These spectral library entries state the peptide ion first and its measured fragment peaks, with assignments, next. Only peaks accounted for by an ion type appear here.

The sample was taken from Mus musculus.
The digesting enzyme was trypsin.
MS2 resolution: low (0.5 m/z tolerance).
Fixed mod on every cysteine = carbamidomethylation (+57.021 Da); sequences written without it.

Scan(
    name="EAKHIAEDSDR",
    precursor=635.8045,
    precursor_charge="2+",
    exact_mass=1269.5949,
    m_z=[943.5, 942.5, 806.4, 805.4, 693.3, 692.3, 627.0, 579.5, 571.4, 561.4, 535.8, 492.3, 471.9, 448.2, 377.2, 175.0],
    RelativeIntensity=[22, 61, 30, 73, 40, 100, 64, 18, 74, 24, 33, 47, 42, 45, 40, 39],
    ann=["y8+ iso1", "y8+", "y7+ iso1", "y7+", "y6+ iso1", "y6+", "precursor-H2O++", "b5+", "y10++", "b5-H2O+", "y9++", "y4+", "y8++", "b4-H2O+ or b8++", "y3+", "y1+"]
)
Probability correct: 0.99

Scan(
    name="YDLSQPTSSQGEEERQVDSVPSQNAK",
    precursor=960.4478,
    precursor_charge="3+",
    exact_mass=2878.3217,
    m_z=[1137.4, 1088.7, 1038.1, 994.7, 945.4, 887.1, 830.6, 645.4, 644.4, 479.3, 461.3, 460.4, 392.2, 332.2, 279.1, 251.2, 201.2],
    RelativeIntensity=[79, 21, 24, 17, 16, 17, 26, 37, 100, 14, 24, 13, 20, 17, 48, 13, 20],
    ann=["y21++", "y20++", "y19++", "y18++", "y9+", "y16++", "y8+", "y6+ iso1", "y6+", "b4+", "b4-H2O+", "y4+", "b3+", "y3+", "b2+", "a2+", "y2-NH3+"]
)
Probability correct: 0.99